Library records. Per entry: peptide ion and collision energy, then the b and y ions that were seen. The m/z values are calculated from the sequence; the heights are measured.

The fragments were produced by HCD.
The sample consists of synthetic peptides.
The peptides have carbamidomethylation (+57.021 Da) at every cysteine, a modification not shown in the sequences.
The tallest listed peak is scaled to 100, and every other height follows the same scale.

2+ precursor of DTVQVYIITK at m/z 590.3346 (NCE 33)
147.113	96	y(1)+
217.082	59	b(2)+
248.160	99	y(2)+
316.150	26	b(3)+
361.245	69	y(3)+
444.209	27	b(4)+
474.329	25	y(4)+
543.277	13	b(5)+
637.392	100	y(5)+
736.460	71	y(6)+
864.519	92	y(7)+
963.587	30	y(8)+

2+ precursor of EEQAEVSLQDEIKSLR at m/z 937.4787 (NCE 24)
175.119	14	y(1)+
259.092	5	b(2)+
288.203	7	y(2)+
375.235	26	y(3)+
387.151	17	b(3)+
458.188	14	b(4)+
503.330	19	y(4)+
587.231	33	b(5)+
594.833	5	y(10)++
616.414	10	y(5)+
644.367	7	y(11)++
686.299	31	b(6)+
708.888	10	y(12)++
744.407	17	y(13)++
745.457	17	y(6)+
773.331	7	b(7)+
808.436	48	y(14)++
860.484	21	y(7)+
872.957	12	y(15)++
886.415	5	b(8)+
988.542	38	y(8)+
1014.474	5	b(9)+
1101.626	24	y(9)+
1129.501	5	b(10)+
1188.658	100	y(10)+
1258.543	5	b(11)+
1287.727	45	y(11)+
1371.627	5	b(12)+
1416.769	21	y(12)+
1487.806	14	y(13)+
1699.839	5	b(15)+

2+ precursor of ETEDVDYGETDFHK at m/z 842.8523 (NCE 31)
147.113	9	y(1)+
231.098	20	b(2)+
284.172	38	y(2)+
360.140	4	b(3)+
417.193	3	y(7)++
431.240	31	y(3)+
475.167	18	b(4)+
498.725	4	y(8)++
546.267	15	y(4)+
556.238	18	y(9)++
574.235	4	b(5)+
605.772	3	y(10)++
647.315	26	y(5)+
689.262	4	b(6)+
727.807	2	y(12)++
776.357	10	y(6)+
778.331	2	y(13)++
833.379	77	y(7)+
852.326	1	b(7)+
996.442	67	y(8)+
1111.469	100	y(9)+
1210.537	25	y(10)+
1325.564	26	y(11)+
1454.607	12	y(12)+

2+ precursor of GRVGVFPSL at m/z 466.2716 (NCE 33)
132.102	9	y(1)+
214.130	2	b(2)+
219.134	8	y(2)+
308.682	2	b(6)++
313.198	1	b(3)+
316.187	30	y(3)+
357.208	2	b(7)++
370.220	3	b(4)+
463.255	3	y(4)+
469.288	28	b(5)+
616.357	100	b(6)+
800.441	11	b(8)+

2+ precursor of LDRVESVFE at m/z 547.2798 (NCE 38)
148.060	92	y(1)+
229.118	8	b(2)+
295.129	100	y(2)+
350.685	3	b(6)++
385.219	16	b(3)+
613.330	30	b(5)+
700.362	89	b(6)+
799.431	99	b(7)+
946.499	29	b(8)+
980.468	5	y(8)+

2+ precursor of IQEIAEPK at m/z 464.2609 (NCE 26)
147.113	2	y(1)+
242.150	43	b(2)+
244.166	49	y(2)+
279.168	2	y(5)++
371.193	11	b(3)+
373.208	5	y(3)+
407.719	10	y(7)++
444.245	15	y(4)+
484.277	1	b(4)+
557.329	18	y(5)+
684.356	1	b(6)+
686.372	100	y(6)+
814.430	29	y(7)+

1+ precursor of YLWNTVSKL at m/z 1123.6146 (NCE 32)
260.197	42	y(2)+
277.155	68	b(2)+
347.229	90	y(3)+
446.297	42	y(4)+
463.234	71	b(3)+
547.345	66	y(5)+
577.277	52	b(4)+
661.388	60	y(6)+
678.325	100	b(5)+
777.393	58	b(6)+
847.467	97	y(7)+
864.425	24	b(7)+
992.520	18	b(8)+

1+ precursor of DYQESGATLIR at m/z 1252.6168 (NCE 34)
175.119	66	y(1)+
279.098	4	b(2)+
288.203	9	y(2)+
401.287	9	y(3)+
407.156	12	b(3)+
502.335	6	y(4)+
536.199	13	b(4)+
573.372	4	y(5)+
623.231	5	b(5)+
630.393	10	y(6)+
680.252	5	b(6)+
717.425	50	y(7)+
751.289	12	b(7)+
846.468	4	y(8)+
852.337	9	b(8)+
965.421	4	b(9)+
974.527	5	y(9)+
1078.505	2	b(10)+
1137.590	100	y(10)+

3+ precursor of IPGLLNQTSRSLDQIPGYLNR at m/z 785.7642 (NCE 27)
175.119	4	y(1)+
211.144	6	b(2)+
268.166	18	b(3)+
360.195	24	y(6)++
381.250	13	b(4)+
416.737	3	y(7)++
494.334	4	b(5)+
540.812	1	b(10)++
565.309	1	y(4)+
584.328	3	b(11)++
622.331	5	y(5)+
640.870	1	b(12)++
698.383	17	b(13)++
716.389	1	y(12)++
719.383	100	y(6)+
759.905	5	y(13)++
762.412	51	b(14)++
810.429	12	y(14)++
818.954	19	b(15)++
832.468	5	y(7)+
874.458	10	y(15)++
931.479	38	y(16)++
960.526	17	y(8)+
988.021	36	y(17)++
1044.563	6	y(18)++
1073.074	45	y(19)++
1075.553	6	y(9)+
1121.601	27	y(20)++
1167.648	1	b(11)+
1395.759	1	b(13)+
1523.818	4	b(14)+
1636.902	4	b(15)+

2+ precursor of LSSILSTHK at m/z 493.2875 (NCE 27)
147.113	7	y(1)+
201.123	41	b(2)+
284.172	9	y(2)+
288.155	12	b(3)+
349.713	3	y(6)++
393.229	43	y(7)++
436.745	48	y(8)++
472.251	38	y(4)+
585.336	71	y(5)+
698.420	22	y(6)+
785.452	100	y(7)+
872.484	88	y(8)+